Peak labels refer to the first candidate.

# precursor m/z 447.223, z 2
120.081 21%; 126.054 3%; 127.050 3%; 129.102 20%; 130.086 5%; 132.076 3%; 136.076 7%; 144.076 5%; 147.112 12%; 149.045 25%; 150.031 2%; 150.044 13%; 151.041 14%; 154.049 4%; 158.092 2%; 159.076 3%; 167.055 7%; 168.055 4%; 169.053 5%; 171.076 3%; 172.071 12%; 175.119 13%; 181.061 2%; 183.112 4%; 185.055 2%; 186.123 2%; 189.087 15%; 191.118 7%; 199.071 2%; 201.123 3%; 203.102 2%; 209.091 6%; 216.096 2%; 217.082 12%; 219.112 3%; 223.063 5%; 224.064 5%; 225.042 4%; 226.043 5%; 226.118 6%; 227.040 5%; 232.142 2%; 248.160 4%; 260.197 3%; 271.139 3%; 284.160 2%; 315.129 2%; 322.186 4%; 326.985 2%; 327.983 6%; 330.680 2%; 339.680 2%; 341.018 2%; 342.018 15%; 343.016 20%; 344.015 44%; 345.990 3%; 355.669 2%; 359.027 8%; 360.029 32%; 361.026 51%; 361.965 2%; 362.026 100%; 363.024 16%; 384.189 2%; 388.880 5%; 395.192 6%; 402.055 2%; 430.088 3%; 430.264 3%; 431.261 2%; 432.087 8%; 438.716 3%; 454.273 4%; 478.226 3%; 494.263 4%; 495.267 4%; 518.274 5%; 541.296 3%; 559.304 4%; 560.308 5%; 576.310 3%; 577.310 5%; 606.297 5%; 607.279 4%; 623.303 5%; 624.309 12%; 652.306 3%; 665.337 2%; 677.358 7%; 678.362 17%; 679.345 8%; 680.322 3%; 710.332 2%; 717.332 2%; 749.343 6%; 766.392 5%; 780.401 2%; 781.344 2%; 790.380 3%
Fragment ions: 147.112 y1+, 248.160 y2+, 395.192 y3+, 494.263 y4+, 623.303 y5+, 172.071 b2+, 271.139 b3+, 129.102 y1-H2O+, 130.086 y1-NH3+, 430.264 y4-CH4SO+, 559.304 y5-CH4SO+, 144.076 a2+
ID: NGVEVM[+15.9949]TK (90%)
Modifications: oxidation on M6; Molecular formula: C36H64N10O14S; Calculated monoisotopic mass: 892.4324 Da; Share of listed intensity explained: 11%; Bond coverage: 6 of 7; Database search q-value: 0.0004; Order not fixed by the main ion series: N1-G2

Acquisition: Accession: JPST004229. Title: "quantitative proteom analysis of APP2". Sample species: Arabidopsis thaliana. The study examines how Rubisco large subunit (RbcL) in Arabidopsis is processed at its N-terminus by chloroplast aminopeptidases (MetAP1C, AMPP2) and the acetyltransferase GNAT7. It asks how disrupting this pathway affects Rubisco assembly, stimulation and stability. This dataset is a quantitative proteome analysis related to AMPP2. Proteins were digested with trypsin. How were the spectra acquired? On Orbitrap Exploris 480, using HCD.